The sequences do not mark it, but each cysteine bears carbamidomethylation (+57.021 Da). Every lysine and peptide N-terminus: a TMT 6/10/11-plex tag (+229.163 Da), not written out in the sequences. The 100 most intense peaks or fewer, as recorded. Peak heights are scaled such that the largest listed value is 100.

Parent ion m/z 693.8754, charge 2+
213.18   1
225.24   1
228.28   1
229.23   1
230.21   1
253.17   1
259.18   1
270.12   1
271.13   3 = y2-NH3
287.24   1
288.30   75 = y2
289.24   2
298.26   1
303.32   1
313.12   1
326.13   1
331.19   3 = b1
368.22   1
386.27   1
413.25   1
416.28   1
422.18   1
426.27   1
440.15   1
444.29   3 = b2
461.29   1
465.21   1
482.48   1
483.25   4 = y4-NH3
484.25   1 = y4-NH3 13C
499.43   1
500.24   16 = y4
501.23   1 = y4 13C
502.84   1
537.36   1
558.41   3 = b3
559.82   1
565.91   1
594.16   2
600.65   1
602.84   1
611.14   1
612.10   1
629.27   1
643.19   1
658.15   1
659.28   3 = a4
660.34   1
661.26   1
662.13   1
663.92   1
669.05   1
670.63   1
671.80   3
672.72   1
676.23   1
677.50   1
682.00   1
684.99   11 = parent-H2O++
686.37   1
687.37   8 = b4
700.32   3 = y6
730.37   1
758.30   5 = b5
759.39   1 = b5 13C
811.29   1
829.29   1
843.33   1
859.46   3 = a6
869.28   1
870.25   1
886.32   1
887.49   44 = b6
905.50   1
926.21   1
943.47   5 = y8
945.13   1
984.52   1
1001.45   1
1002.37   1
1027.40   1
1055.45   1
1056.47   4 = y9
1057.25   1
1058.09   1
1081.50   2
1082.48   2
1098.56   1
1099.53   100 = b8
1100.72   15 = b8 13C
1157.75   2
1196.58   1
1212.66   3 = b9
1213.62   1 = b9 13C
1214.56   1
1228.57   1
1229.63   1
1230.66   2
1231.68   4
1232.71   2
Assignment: TINEAEPDLR
Match probability: 0.99
Molecular formula: C56[13C]4H100N15[15N]O21 | Theoretical neutral mass: 1385.7353 Da | Error: +0.6 ppm | Share of listed intensity explained: 85% | Cleavages seen: 8 of 9 | Source protein: Actin-related protein 2 (PAPYR_10373, A0ABQ8U604) | Neutral mass: 1385.736 Da | Order not fixed by the main ion series: P7-D8

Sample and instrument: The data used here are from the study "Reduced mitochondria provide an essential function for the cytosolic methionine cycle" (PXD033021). Sample source (organism): Paratrimastix pyriformis. Conditions of this sample: material: cells; tmt channels: differential centrifugation subcellular fractions (LOPIT). The proteins were cleaved with trypsin. Acquired on Orbitrap Fusion with CID. Fragments were measured at unit resolution, so match them within 0.5 m/z.